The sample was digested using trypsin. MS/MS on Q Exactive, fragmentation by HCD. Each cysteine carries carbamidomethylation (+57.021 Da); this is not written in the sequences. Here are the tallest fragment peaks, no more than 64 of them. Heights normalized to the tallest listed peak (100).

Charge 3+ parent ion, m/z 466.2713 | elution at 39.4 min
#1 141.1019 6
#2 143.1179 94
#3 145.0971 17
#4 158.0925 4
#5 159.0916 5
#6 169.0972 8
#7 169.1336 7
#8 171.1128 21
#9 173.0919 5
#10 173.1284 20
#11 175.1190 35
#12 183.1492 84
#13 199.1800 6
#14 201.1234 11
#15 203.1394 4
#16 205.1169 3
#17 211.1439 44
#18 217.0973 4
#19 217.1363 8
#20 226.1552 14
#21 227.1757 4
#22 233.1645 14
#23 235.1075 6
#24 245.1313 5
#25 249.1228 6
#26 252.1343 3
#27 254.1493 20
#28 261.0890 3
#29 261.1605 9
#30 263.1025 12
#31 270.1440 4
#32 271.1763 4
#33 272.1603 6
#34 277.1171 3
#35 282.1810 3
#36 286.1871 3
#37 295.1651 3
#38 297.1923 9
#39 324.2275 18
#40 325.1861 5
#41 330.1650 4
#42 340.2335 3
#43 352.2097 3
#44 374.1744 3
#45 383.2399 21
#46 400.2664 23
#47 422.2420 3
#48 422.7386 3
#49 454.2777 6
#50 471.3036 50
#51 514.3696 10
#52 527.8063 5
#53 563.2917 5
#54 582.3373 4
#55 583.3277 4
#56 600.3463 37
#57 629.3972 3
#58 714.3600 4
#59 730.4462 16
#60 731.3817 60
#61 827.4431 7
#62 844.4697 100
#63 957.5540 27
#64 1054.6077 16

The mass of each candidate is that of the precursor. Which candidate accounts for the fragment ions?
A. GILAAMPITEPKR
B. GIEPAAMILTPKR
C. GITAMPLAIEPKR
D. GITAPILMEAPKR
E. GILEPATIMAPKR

D, sequence GITAPILMEAPKR. Matched fragment ions of the b and y series: 3 for A, 3 for B, 6 for C, 12 for D and 4 for E.

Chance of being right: 0.99
Peak identities:
141.10  internal-AP-CO
143.12  a2
145.10  internal-TA-CO
158.09  y1-NH3
169.10  internal-AP
171.11  b2
173.09  internal-TA
175.12  y1
183.15  internal-PI-CO
199.18  internal-IL-CO
211.14  internal-PI
217.14  internal-LM-CO
226.16  internal-PK
227.18  internal-IL
245.13  internal-LM
252.13  internal-TAP-H2O
254.15  b3-H2O
261.09  internal-ME
270.14  internal-TAP
272.16  b3
282.18  internal-API
286.19  y2-NH3
297.19  internal-APK
324.23  internal-PIL
325.19  b4-H2O
374.17  internal-LME
383.24  y3-NH3
400.27  y3
422.24  b5-H2O
422.74  y7(2+)
454.28  y4-NH3
471.30  y4
527.81  y9(2+)
582.34  y5-H2O
600.35  y5
714.36  y6-NH3
731.38  y6
827.44  y7-NH3
844.47  y7
957.55  y8
1054.61  y9